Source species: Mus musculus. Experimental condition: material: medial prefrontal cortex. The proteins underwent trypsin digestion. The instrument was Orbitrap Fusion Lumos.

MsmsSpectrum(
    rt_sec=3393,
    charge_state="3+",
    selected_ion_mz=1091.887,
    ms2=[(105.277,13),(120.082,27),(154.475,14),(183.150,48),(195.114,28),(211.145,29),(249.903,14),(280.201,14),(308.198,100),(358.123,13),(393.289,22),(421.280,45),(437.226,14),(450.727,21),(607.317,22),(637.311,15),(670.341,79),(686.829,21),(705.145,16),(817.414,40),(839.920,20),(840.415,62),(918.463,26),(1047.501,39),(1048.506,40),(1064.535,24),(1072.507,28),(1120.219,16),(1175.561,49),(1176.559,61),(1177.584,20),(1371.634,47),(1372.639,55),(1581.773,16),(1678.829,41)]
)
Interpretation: [TMTpro]-SYDFTEQPPIIPPLPSDSSSLLC[Carbamidomethyl]YSR
ID confidence: probable
Mods: a TMTpro tag on the N-terminus and carbamidomethylation on C23 | Intensity explained: 60% | Protein match: Pleckstrin homology domain containing, family A member 5 (Plekha5, E9Q6H8) | Location: 917-942 | Organism: Mus musculus
Peak assignments: 120.082 immonium F | 308.198 PPI internal | 607.317 PPLPSD internal | 670.341 b3 | 817.414 b4 | 839.920 y15^2 | 918.463 b5 | 1047.501 b6 | 1048.506 b6+i | 1072.507 y9 | 1175.561 b7 | 1176.559 b7+i | 1371.634 y12 | 1372.639 y12+i | 1581.773 y14 | 1678.829 y15